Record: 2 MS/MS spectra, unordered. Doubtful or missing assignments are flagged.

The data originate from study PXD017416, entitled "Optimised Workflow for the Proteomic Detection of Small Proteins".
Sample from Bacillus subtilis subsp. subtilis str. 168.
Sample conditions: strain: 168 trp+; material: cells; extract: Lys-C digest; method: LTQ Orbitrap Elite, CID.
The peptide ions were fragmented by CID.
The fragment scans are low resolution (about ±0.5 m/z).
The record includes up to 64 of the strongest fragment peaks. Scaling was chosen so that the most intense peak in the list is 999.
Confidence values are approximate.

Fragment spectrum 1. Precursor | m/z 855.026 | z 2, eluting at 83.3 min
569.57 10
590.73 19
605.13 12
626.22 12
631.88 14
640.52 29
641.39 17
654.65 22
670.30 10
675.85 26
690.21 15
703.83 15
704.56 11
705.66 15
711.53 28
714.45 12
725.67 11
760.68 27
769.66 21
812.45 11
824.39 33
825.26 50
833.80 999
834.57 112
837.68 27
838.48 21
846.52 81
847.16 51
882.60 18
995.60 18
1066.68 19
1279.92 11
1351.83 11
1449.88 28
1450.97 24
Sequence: LQERLAK[+43.0058]LAGGVAVIK
Match confidence: 75%
Other candidates: [+43.0058]-LQERLAKLAGGVAVIK, 10%
The fragments leave the site open.
Explained peaks under the best match:
569.57 10 ?
590.73 19 ?
605.13 12 ?
626.22 12 ?
631.88 14 ?
640.52 29 b5
641.39 17 ?
654.65 22 ?
670.30 10 ?
675.85 26 b13++
690.21 15 ?
703.83 15 ?
704.56 11 ?
705.66 15 ?
711.53 28 b6
714.45 12 ?
725.67 11 ?
760.68 27 ?
769.66 21 ?
812.45 11 ?
824.39 33 ?
825.26 50 ?
833.80 999 ?
834.57 112 ?
837.68 27 ?
838.48 21 ?
846.52 81 ?
847.16 51 ?
882.60 18 b7
995.60 18 ?
1066.68 19 b9
1279.92 11 ?
1351.83 11 ?
1449.88 28 b14
1450.97 24 ?

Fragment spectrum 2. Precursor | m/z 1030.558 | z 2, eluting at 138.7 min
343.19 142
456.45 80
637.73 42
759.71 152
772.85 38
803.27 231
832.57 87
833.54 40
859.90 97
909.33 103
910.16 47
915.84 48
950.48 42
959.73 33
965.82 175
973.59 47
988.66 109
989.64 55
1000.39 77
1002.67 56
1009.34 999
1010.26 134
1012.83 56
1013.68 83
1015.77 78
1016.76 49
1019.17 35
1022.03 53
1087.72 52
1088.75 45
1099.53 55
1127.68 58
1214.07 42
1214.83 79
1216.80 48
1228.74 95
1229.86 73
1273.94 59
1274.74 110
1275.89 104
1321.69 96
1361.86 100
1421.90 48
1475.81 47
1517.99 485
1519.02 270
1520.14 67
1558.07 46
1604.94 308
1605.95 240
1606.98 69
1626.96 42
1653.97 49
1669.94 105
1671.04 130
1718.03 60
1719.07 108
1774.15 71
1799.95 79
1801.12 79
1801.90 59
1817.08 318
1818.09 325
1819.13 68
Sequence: [+43.0058]-SIVISPFGEVRPC[+57.0215]ALFPK
Match confidence: 75%
Other candidates: anything else, 25%
Explained peaks:
343.19 142 b3
456.45 80 b4
637.73 42 ?
759.71 152 y13++
772.85 38 ?
803.27 231 y14++
832.57 87 y7
833.54 40 y7 isotope
859.90 97 y15++
909.33 103 y16++ or b16++
910.16 47 ?
915.84 48 ?
950.48 42 ?
959.73 33 ?
965.82 175 y17++
973.59 47 b9
988.66 109 y8
989.64 55 y8 isotope
1000.39 77 ?
1002.67 56 ?
1009.34 999 ?
1010.26 134 ?
1012.83 56 ?
1013.68 83 ?
1015.77 78 ?
1016.76 49 ?
1019.17 35 ?
1022.03 53 ?
1087.72 52 y9
1088.75 45 y9 isotope
1099.53 55 ?
1127.68 58 ?
1214.07 42 ?
1214.83 79 ?
1216.80 48 y10
1228.74 95 b11
1229.86 73 b11 isotope
1273.94 59 ?
1274.74 110 ?
1275.89 104 ?
1321.69 96 ?
1361.86 100 ?
1421.90 48 ?
1475.81 47 ?
1517.99 485 y13
1519.02 270 y13 isotope
1520.14 67 ?
1558.07 46 ?
1604.94 308 y14
1605.95 240 y14 isotope
1606.98 69 ?
1626.96 42 ?
1653.97 49 ?
1669.94 105 b15
1671.04 130 b15 isotope
1718.03 60 y15
1719.07 108 ?
1774.15 71 ?
1799.95 79 ?
1801.12 79 ?
1801.90 59 ?
1817.08 318 y16
1818.09 325 y16 isotope
1819.13 68 ?